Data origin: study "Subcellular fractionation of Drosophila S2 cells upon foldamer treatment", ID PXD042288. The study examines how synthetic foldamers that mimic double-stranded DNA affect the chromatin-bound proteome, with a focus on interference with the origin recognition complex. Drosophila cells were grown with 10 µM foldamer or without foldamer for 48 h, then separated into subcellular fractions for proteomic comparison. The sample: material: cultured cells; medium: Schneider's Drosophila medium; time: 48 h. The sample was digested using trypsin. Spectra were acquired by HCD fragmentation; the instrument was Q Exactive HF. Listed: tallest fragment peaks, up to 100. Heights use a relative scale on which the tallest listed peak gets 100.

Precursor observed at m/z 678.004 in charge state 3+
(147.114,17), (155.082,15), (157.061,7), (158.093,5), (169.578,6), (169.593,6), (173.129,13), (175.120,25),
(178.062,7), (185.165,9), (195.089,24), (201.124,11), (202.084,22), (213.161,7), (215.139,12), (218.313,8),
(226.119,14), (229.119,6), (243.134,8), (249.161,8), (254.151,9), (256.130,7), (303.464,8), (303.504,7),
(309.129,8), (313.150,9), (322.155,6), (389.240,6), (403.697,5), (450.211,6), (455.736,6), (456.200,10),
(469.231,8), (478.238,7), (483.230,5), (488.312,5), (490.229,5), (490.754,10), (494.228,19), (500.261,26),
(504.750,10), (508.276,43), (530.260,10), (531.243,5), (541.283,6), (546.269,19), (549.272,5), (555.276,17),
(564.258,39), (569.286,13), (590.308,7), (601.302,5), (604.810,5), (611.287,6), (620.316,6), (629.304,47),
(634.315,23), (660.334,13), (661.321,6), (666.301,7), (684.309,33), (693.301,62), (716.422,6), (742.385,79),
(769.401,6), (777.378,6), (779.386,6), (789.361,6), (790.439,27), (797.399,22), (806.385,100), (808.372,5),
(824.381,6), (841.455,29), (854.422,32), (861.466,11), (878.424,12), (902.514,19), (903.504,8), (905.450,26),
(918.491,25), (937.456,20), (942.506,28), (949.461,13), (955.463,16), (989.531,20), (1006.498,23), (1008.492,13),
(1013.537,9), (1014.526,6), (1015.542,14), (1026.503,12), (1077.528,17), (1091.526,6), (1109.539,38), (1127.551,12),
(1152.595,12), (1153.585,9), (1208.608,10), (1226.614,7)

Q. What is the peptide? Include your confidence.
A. GHNFLDLGTATVLENQM(+15.99)R - confident

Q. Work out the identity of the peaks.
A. 158.093 = y1-NH3; 173.129 = int TV-CO; 175.120 = y1; 185.165 = int VL-CO; 195.089 = b2; 201.124 = int TV; 213.161 = int VL; 215.139 = int LE-CO; 229.119 = int LD; 243.134 = int LE; 309.129 = b3; 322.155 = y2; 403.697 = y6^2; 450.211 = y3; 456.200 = b4; 469.231 = b9-H2O^2; 478.238 = b9^2; 490.229 = int NFLD; 500.261 = y4-CH4SO; 504.750 = b10-H2O^2; 530.260 = y9-H2O^2; 555.276 = b11-H2O^2; 564.258 = y4; 569.286 = b5; 604.810 = b12-H2O^2; 629.304 = y5-CH4SO; 666.301 = b6-H2O; 684.309 = b6; 693.301 = y5; 742.385 = y6-CH4SO; 769.401 = a7; 779.386 = b7-H2O; 789.361 = y6-NH3; 797.399 = b7; 806.385 = y6; 841.455 = y7-CH4SO; 854.422 = b8; 905.450 = y7; 937.456 = b9-H2O; 942.506 = y8-CH4SO; 955.463 = b9; 1006.498 = y8; 1008.492 = b10-H2O; 1013.537 = y9-CH4SO; 1026.503 = b10; 1077.528 = y9; 1109.539 = b11-H2O; 1127.551 = b11; 1208.608 = b12-H2O; 1226.614 = b12